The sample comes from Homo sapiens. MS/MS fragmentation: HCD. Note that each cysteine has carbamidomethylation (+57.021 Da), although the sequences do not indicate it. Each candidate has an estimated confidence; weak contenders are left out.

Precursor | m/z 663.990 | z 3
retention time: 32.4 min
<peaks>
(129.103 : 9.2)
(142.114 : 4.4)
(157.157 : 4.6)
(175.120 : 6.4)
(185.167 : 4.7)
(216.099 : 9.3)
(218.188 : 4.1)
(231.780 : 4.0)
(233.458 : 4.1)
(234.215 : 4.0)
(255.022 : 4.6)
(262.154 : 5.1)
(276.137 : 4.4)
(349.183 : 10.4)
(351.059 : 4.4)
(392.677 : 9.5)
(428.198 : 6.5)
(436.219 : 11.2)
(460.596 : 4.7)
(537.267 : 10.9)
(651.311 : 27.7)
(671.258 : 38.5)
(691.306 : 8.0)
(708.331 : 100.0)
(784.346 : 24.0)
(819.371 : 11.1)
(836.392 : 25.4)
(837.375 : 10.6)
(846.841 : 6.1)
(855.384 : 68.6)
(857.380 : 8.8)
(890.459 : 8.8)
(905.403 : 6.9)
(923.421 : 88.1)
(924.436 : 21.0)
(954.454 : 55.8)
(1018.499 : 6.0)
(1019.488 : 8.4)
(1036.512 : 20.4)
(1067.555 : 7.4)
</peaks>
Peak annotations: y1 (175.120), int. TN (216.099), y2 (262.154), y3 (349.183), b7++ (392.677), b8++ (428.198), y4 (436.219), y5 (537.267), y6 (651.311), b6 (671.258), y7-NH3 (691.306), y7 (708.331), b7 (784.346), y8-NH3 (819.371), y8 (836.392), b8-H2O (837.375), b8 (855.384), b9-CH4SO (890.459), y9 (923.421), b9 (954.454), y10-H2O (1018.499), y10-NH3 (1019.488), y10 (1036.512)
Likeliest peptide: HTNM[+15.9949]GNLAVLSQGNTSSSR - 99%
Intensity explained: 84%; Taxon: Homo sapiens; Measured neutral mass: 1988.948 Da; Stretches of unproven order: H1-N6